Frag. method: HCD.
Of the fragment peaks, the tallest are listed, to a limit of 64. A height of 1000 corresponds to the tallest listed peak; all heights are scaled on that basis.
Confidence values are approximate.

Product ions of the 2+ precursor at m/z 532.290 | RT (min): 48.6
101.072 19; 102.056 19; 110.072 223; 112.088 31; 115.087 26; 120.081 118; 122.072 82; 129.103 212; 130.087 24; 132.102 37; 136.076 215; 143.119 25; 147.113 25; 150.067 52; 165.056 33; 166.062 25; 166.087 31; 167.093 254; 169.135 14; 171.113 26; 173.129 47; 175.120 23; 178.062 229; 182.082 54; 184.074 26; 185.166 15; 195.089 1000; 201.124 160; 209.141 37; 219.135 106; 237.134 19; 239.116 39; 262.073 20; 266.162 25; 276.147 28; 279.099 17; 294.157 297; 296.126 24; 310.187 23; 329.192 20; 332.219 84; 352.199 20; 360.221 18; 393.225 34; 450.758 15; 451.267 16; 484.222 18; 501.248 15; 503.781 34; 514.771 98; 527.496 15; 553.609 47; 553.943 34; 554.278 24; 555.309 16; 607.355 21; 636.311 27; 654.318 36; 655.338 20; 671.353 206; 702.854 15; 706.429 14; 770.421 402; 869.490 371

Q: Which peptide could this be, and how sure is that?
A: GHVVGLRYY (99%)

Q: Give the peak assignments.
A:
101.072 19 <n/a>; 102.056 19 <n/a>; 110.072 223 <imm. H>; 112.088 31 <imm. R-17>; 115.087 26 <n/a>; 120.081 118 <n/a>; 122.072 82 <n/a>; 129.103 212 <n/a>; 130.087 24 <n/a>; 132.102 37 <n/a>; 136.076 215 <imm. Y>; 143.119 25 <int GL-28>; 147.113 25 <n/a>; 150.067 52 <n/a>; 165.056 33 <n/a>; 166.062 25 <n/a>; 166.087 31 <n/a>; 167.093 254 <a(2)>; 169.135 14 <n/a>; 171.113 26 <int GL>; 173.129 47 <n/a>; 175.120 23 <n/a>; 178.062 229 <n/a>; 182.082 54 <y(1)>; 184.074 26 <n/a>; 185.166 15 <n/a>; 195.089 1000 <b(2)>; 201.124 160 <n/a>; 209.141 37 <int HV-28>; 219.135 106 <n/a>; 237.134 19 <int HV>; 239.116 39 <n/a>; 262.073 20 <n/a>; 266.162 25 <a(3)>; 276.147 28 <b(3)-18>; 279.099 17 <n/a>; 294.157 297 <b(3)>; 296.126 24 <n/a>; 310.187 23 <n/a>; 329.192 20 <n/a>; 332.219 84 <n/a>; 352.199 20 <n/a>; 360.221 18 <b(7)^2>; 393.225 34 <b(4)>; 450.758 15 <n/a>; 451.267 16 <n/a>; 484.222 18 <y(3)-17>; 501.248 15 <y(3)>; 503.781 34 <y(8)^2>; 514.771 98 <n/a>; 527.496 15 <n/a>; 553.609 47 <n/a>; 553.943 34 <n/a>; 554.278 24 <n/a>; 555.309 16 <n/a>; 607.355 21 <n/a>; 636.311 27 <n/a>; 654.318 36 <n/a>; 655.338 20 <n/a>; 671.353 206 <y(5)>; 702.854 15 <n/a>; 706.429 14 <n/a>; 770.421 402 <y(6)>; 869.490 371 <y(7)>

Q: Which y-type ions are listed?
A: y1, y3, y5, y6, y7 and y8.